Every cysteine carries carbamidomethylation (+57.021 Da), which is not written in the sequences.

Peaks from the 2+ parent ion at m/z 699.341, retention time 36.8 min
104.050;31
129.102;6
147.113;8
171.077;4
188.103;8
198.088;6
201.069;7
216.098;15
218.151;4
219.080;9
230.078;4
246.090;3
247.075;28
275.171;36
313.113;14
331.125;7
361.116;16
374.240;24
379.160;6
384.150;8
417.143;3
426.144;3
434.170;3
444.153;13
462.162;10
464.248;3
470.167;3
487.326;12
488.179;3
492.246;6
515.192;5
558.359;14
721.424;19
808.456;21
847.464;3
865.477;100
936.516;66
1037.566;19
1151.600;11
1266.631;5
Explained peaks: y1 +K 147.113, y2 +A 218.151, y3 +G 275.171, y4 +V 374.240, y5 +L 487.326, y6 +A 558.359, y7 +Y 721.424, y8 +S 808.456, y9 +G 865.477, y10 +A 936.516, y11 +T 1037.566, y12 +N 1151.600, y13 +D 1266.631, b2 +MD 247.075, b3 +N 361.116, b4 +T 462.162, y1-H2O 129.102, y9-H2O 847.464, b4-H2O 444.153, b5-H2O 515.192, a2 219.080, a4 434.170, internal NT-CO 188.103, internal NT-H2O 198.088, internal NT 216.098, internal DN 230.078, internal DNT-H2O 313.113, internal DNT 331.125, internal AGSY 379.160
Peptide: MDNTAGSYALVGAK (prob. 0.99)
Mods: none; Elemental formula: C59H96N16O21S; Monoisotopic mass: 1396.6657 Da; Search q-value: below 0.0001; Protein match: Amidase domain-containing protein (SMACR_00502, A0A8S9A442); Location: 128-141; Observed mass: 1396.667 Da; Order not shown by the fragments: none

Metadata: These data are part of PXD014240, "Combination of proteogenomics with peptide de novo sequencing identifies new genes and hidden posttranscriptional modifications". Organism: Sordaria macrospora. The sample: strain: R19027 (wild type); genotype: wild type; genome: PRJNA391581; material: mycelium; time: 7 days; medium: BMM liquid medium; method: trypsin digestion, pH 8. The proteins had been digested by trypsin.